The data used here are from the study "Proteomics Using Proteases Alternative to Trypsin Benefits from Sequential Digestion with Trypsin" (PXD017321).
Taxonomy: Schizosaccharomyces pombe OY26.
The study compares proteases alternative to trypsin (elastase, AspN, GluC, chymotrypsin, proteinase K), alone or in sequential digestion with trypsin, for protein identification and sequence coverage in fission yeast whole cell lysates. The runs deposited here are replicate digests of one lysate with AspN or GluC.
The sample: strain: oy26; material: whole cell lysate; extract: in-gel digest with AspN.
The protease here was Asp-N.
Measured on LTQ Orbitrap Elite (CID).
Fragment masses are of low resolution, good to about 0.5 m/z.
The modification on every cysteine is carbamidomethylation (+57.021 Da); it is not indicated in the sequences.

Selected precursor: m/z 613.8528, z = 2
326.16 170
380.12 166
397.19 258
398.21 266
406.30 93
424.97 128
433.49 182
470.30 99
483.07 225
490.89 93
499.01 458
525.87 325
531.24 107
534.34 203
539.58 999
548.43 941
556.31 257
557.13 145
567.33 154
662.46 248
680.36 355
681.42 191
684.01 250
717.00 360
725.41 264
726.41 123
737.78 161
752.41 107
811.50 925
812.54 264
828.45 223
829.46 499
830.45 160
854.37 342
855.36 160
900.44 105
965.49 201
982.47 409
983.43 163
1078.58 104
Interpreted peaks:
b(4)-H2O	398.21
y(7)(2+)	406.30
y(8)(2+)	470.30
y(9)(2+)	499.01
b(10)(2+)	548.43
y(10)(2+)	556.31
b(7)	725.41
b(7) isotope	726.41
y(7)	811.50
y(7) isotope	812.54
b(8)	854.37
b(8) isotope	855.36
b(9)-NH3	965.49
b(9)	982.47
b(9) isotope	983.43
b(10)-NH3	1078.58
Candidates, best first:
  DDGKPLVEKIL (prob. 99%)
Calculated monoisotopic mass: 1225.6918 Da
Bond coverage: 8 of 10
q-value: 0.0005
Organism: Schizosaccharomyces pombe